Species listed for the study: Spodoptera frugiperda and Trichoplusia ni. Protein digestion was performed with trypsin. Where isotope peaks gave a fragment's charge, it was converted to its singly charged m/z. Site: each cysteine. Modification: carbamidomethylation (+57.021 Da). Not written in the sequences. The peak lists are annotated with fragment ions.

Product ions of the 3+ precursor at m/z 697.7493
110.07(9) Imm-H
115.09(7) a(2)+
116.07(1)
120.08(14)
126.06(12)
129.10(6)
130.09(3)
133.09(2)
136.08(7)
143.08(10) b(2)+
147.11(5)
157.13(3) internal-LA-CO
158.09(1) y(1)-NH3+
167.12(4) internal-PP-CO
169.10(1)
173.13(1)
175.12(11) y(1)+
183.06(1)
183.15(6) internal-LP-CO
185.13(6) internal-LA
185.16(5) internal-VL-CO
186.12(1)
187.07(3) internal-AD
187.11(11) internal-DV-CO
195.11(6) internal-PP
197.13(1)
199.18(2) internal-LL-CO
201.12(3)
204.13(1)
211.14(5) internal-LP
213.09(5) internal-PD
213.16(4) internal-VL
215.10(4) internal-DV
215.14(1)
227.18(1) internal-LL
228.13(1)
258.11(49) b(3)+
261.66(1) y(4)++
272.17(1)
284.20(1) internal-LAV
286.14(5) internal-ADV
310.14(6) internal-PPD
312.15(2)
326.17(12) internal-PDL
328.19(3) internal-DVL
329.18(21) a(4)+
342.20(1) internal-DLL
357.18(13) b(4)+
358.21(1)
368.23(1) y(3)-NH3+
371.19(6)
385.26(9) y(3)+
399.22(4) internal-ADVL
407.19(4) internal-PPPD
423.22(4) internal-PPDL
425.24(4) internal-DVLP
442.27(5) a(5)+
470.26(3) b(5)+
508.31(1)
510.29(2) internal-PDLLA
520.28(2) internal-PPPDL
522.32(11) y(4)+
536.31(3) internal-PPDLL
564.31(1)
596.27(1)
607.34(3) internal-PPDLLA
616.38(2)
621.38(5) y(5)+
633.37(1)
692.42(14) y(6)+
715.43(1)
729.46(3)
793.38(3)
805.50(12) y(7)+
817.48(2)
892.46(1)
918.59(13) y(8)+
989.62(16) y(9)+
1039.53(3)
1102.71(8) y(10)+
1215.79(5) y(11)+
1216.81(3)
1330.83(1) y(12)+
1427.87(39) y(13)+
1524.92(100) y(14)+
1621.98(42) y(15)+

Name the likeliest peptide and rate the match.
AADVLPPPDLLALLAVHPLR
Conf.: 99%

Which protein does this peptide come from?
E3 ubiquitin-protein ligase (LOC118269043, A0A9R0E0R1, Spodoptera frugiperda), residues 565 to 584 (other genes whose proteins hold it: 1).